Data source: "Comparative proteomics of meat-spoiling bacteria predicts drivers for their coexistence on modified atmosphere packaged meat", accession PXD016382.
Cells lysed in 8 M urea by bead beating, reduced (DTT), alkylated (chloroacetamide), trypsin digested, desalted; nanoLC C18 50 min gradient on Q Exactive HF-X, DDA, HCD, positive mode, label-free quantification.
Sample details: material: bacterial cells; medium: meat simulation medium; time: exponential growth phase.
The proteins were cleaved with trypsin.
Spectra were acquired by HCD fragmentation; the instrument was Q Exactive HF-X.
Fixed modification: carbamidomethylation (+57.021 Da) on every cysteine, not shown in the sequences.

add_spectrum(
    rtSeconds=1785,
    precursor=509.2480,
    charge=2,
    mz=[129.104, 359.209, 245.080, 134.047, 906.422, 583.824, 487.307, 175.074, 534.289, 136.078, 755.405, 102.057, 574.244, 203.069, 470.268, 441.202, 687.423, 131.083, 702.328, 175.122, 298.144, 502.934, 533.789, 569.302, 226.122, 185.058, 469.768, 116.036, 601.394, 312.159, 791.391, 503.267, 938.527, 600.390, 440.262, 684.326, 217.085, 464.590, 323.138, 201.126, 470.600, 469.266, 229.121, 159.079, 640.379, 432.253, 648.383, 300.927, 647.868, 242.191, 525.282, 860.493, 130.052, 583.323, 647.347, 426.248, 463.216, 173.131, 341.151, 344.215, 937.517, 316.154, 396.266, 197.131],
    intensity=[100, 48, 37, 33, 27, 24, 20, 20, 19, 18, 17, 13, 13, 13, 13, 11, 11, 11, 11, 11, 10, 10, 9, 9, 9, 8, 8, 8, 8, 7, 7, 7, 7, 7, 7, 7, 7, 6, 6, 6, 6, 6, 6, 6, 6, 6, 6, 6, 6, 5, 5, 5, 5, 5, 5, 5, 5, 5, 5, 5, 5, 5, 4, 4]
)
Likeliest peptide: DSIKPVDED
Confidence in the match: 99%
Next best: none found
Monoisotopic mass: 1016.4662 Da | Bonds covered: 6 of 8 | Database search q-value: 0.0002 | Observed mass: 1016.481 Da | Order taken from the database: D1-S2, P5-V6
What each peak is: y2-H2O = 245.08; y1 = 134.05; a2 = 175.07; b7 = 755.41; imm E = 102.06; y5 = 574.24; b2 = 203.07; internal-PVDE = 441.20; b3-H2O = 298.14; b2-H2O = 185.06; y1-H2O = 116.04; internal-PVD = 312.16; y6-H2O = 684.33; b6 = 640.38; b3 = 316.15